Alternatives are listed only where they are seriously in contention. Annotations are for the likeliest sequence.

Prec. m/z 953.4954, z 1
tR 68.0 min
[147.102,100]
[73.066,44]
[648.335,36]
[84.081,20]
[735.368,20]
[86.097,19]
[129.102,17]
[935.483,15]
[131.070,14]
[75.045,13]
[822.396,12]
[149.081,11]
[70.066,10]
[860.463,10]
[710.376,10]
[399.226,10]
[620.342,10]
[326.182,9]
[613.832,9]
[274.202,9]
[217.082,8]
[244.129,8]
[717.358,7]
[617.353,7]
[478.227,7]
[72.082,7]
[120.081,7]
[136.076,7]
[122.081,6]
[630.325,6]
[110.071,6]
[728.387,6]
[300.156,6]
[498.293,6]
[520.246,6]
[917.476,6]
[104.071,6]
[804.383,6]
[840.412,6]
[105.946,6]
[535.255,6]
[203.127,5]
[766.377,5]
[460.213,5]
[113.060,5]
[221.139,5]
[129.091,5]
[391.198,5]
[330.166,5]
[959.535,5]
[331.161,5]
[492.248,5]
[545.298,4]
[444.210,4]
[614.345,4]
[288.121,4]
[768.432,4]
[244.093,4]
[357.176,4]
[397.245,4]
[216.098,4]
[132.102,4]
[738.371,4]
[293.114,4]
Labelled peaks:
- 132.102: y1 +L
- 710.376: y7
- 244.129: b2 +KD
- 391.198: b3 +F
- 478.227: b4 +S
- 535.255: b5 +G
- 648.335: b6 +L
- 735.368: b7 +S
- 822.396: b8 +S
- 545.298: y6-H2O
- 460.213: b4-H2O
- 630.325: b6-H2O
- 717.358: b7-H2O
- 804.383: b8-H2O
- 620.342: a6
- 935.483: p-H2O
- 84.081: imm. K-NH3
- 86.097: imm. L/I
- 120.081: imm. F
Plausible peptides:
- KDFSGLSSL, 99%
Mods: none; Molecular formula: C42H68N10O15; Calculated mass: 952.4866 Da; Protein: Cell division cycle-associated protein 2 (CDCA2, Q69YH5); Location: 424-432; Taxon: Homo sapiens; Residues the ladder does not order: K1-D2

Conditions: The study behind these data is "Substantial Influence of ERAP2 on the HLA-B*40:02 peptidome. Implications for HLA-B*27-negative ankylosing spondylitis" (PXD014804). The sample was prepared from Homo sapiens. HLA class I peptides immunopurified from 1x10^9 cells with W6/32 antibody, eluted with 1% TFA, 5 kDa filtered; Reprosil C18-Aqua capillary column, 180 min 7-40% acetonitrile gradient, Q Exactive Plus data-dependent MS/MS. The sample: strain: HMy2.C1R transfected with HLA-B*40:02; material: B lymphoblastoid cells; extract: HLA class I-bound peptides (W6/32 immunoaffinity, acid elution). Prep note: protease digestion skipped. Fragmentation method: HCD.